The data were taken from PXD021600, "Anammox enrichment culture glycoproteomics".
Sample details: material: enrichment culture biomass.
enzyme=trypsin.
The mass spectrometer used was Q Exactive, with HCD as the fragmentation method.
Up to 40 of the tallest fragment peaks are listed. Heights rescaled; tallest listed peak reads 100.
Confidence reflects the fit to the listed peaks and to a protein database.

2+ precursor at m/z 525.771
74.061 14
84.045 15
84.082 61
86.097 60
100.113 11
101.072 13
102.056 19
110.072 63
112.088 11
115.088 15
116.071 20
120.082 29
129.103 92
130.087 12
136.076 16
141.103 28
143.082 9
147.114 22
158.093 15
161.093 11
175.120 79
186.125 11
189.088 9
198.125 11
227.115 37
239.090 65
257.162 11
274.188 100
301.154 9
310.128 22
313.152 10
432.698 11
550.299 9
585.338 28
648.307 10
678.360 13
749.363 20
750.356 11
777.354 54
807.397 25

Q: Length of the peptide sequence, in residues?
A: The peptide has 8 residues.

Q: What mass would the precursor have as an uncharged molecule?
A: 1049.527 Da, calculated as (m/z − 1.00728) × 2.

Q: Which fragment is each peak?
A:
84.05,immonium E-H2O
101.07,immonium Q
102.06,immonium E
112.09,immonium R-NH3
120.08,immonium F
158.09,y1-NH3
175.12,y1
227.12,b2-NH3
257.16,y2-NH3
274.19,y2
550.30,y4
648.31,b5
678.36,y5
749.36,a6
777.35,b6
807.40,y6

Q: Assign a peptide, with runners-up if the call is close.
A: {"SREQFEVR": 0.99}

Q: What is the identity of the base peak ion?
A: The peak at m/z 274.188 belongs to y2, i.e. the last 2 residues (VR), charge 1+.

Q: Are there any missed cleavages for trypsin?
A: The number of missed sites is 1: after R2.

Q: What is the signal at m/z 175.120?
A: At m/z 175.120 the ion is y1, which denotes the last residue (R), charge 1+.